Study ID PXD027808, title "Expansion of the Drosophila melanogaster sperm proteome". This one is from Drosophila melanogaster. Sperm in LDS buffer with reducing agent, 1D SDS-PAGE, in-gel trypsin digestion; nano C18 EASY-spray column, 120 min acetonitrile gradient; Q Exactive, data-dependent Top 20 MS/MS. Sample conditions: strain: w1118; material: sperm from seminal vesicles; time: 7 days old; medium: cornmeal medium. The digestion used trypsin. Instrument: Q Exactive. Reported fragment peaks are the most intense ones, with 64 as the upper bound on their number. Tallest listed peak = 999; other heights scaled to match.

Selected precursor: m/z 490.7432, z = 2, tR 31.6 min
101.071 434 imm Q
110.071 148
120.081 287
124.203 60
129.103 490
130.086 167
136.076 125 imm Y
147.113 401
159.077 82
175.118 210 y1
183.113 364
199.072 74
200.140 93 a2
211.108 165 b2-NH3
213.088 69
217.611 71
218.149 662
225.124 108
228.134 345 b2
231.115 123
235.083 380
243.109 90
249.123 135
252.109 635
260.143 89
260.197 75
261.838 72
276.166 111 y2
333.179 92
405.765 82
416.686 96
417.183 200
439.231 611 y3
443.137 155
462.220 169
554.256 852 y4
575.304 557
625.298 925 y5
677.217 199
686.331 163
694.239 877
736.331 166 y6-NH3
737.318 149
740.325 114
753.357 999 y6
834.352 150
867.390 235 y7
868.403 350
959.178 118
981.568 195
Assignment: LNQADYTR 99%
Mods: none
Elemental formula: C41H65N13O15
Matched intensity: 39%
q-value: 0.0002
Protein match: Dynein axonemal heavy chain 7 (Dhc36C, A0A6H2EJG3)